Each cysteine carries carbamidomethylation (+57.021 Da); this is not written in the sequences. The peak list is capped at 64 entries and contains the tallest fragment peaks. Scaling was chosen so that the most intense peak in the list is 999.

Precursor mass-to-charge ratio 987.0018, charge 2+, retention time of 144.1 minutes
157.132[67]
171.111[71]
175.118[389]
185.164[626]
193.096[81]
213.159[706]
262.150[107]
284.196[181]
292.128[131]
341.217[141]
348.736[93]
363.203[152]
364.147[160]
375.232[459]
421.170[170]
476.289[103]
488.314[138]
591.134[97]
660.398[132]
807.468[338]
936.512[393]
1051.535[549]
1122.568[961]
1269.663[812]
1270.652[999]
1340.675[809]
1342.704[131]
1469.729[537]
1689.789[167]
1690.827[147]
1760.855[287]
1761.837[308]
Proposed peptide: IVAGYEAFADEFATILSR
Confidence: almost certain
Modified residues: none
Molecular formula: C91H137N21O28
Monoisotopic mass: 1971.9942 Da
Matched intensity: 71%
Backbone bonds with an ion: 14 of 17
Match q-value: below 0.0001
Neutral mass: 1971.989 Da
Peaks accounted for: 171.111 -> int. VA; 175.118 -> y(1); 185.164 -> a(2); 213.159 -> b(2); 262.150 -> y(2); 284.196 -> b(3); 292.128 -> int. AGY; 341.217 -> b(4); 364.147 -> int. YEA; 375.232 -> y(3); 421.170 -> int. AGYE; 488.314 -> y(4); 660.398 -> y(6); 807.468 -> y(7); 936.512 -> y(8); 1051.535 -> y(9); 1122.568 -> y(10); 1340.675 -> y(12); 1469.729 -> y(13); 1689.789 -> y(15); 1760.855 -> y(16)

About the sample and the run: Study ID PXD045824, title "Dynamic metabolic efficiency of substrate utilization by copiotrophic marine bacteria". The study's record names Alteromonas macleodii and Ruegeria pomeroyi DSS-3. Protein extracts, tryptic digest; trap and C18 Reprosil-Gold nanoLC column, 190 min formic acid/acetonitrile gradient; Orbitrap Fusion, orbitrap MS1 at 240000 resolution, data-dependent ion-trap MS/MS, label-free. Recorded for this sample: strain: DSS-3; material: cells; medium: acetate. Cleaved with trypsin. Acquired on Orbitrap Fusion.